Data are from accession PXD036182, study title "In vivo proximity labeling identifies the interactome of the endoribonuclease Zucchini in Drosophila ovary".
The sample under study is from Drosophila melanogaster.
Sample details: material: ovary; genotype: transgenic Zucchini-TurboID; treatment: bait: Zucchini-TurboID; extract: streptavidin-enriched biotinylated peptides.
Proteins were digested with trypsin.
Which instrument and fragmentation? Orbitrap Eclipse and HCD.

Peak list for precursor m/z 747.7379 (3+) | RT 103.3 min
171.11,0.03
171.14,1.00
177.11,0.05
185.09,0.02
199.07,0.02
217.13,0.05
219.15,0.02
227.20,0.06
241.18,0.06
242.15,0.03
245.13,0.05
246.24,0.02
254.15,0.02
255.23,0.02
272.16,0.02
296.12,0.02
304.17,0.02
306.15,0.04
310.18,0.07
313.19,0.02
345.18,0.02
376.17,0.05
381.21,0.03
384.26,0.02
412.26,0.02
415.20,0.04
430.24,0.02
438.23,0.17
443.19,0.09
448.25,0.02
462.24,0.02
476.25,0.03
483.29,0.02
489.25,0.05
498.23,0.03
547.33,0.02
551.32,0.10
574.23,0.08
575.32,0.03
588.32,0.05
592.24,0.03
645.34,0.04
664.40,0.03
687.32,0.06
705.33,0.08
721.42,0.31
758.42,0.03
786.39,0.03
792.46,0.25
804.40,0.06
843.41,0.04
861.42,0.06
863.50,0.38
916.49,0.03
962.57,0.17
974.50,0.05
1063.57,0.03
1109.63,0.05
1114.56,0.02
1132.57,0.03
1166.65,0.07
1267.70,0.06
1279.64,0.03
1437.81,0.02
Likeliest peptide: ESPFMLVGITGFVAAGLIGAYK, 0.99
PTMs: none | Precursor mass error: +0.2 ppm | Neutral mass: 2240.192 Da | Order not fixed by the main ion series: E1-M5, Y21-K22
Peak assignments:
int GI	171.11
int SP	185.09
b(2)-H2O	199.07
int PF-CO	217.13
int VAA	242.15
int PF	245.13
int GIT-H2O	254.15
int GIT	272.16
b(3)-H2O	296.12
int GFV	304.17
int TGF	306.15
y(2)	310.18
int AAGL	313.19
int PFM	376.17
y(3)	381.21
y(4)	438.23
b(4)-H2O	443.19
int PFML	489.25
y(5)	551.32
b(5)-H2O	574.23
y(12)-NH3++	575.32
int PFMLV	588.32
b(5)	592.24
int PFMLVG	645.34
y(6)	664.40
b(6)-H2O	687.32
b(6)	705.33
y(7)	721.42
b(7)-H2O	786.39
y(8)	792.46
b(7)	804.40
b(8)-H2O	843.41
b(8)	861.42
y(9)	863.50
y(10)	962.57
b(9)	974.50
y(11)	1109.63
b(11)-H2O	1114.56
b(11)	1132.57
y(12)	1166.65
y(13)	1267.70
b(12)	1279.64
y(15)	1437.81